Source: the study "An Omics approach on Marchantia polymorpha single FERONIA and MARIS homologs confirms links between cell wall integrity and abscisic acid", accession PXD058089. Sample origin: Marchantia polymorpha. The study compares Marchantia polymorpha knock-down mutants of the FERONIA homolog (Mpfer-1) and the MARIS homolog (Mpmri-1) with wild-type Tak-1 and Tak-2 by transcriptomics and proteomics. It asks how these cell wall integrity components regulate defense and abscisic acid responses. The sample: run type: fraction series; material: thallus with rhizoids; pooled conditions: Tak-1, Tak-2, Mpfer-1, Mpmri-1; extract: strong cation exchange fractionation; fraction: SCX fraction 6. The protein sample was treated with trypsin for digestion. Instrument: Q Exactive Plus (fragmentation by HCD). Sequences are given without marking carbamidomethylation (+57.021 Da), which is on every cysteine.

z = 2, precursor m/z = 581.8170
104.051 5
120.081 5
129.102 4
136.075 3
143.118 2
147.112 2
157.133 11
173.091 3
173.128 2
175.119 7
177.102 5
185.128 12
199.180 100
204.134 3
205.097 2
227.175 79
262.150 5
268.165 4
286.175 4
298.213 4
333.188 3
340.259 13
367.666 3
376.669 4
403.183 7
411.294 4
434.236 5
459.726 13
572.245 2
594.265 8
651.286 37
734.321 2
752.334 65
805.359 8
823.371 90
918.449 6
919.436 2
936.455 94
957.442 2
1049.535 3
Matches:
1. LIIATGCTASR (near certain, 99%)
PTMs: only the fixed ones; Share of listed intensity explained: 94%; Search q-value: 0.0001
Peak identities:
| m/z | ion |
|---|---|
| 175.119 | y(1) |
| 262.150 | y(2) |
| 333.188 | y(3) |
| 434.236 | y(4) |
| 594.265 | y(5) |
| 651.286 | y(6) |
| 752.334 | y(7) |
| 376.669 | y(7) 2+ |
| 823.371 | y(8) |
| 936.455 | y(9) |
| 1049.535 | y(10) |
| 227.175 | b(2) |
| 340.259 | b(3) |
| 411.294 | b(4) |
| 734.321 | y(7)-H2O |
| 367.666 | y(7)-H2O 2+ |
| 805.359 | y(8)-H2O |
| 403.183 | y(8)-H2O 2+ |
| 918.449 | y(9)-H2O |
| 919.436 | y(9)-NH3 |
| 459.726 | y(9)-H2O 2+ |
| 199.180 | a(2) |
| 157.133 | int. IA-CO |
| 173.091 | int. AT |
| 185.128 | int. IA |
| 268.165 | int. IAT-H2O |
| 286.175 | int. IAT |
| 298.213 | int. IIA |